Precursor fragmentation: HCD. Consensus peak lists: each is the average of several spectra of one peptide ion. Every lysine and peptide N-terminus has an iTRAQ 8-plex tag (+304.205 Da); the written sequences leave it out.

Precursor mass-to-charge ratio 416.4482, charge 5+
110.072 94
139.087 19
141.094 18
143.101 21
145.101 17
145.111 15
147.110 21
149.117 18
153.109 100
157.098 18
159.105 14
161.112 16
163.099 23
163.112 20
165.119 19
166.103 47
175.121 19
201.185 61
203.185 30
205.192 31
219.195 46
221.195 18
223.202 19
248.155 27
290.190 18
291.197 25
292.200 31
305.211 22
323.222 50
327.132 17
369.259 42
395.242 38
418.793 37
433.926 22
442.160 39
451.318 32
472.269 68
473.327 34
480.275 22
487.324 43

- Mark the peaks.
  451.318 y1 | 369.259 b1²⁺ | 418.793 b2²⁺ | 487.324 b3²⁺ | 433.926 b6³⁺ | 472.269 b7³⁺ | 327.132 internal PND | 442.160 internal PNDD | 110.072 immonium H | 305.211 tag ion

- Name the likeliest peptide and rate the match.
  KVHPNDDVNK (prob. 99%)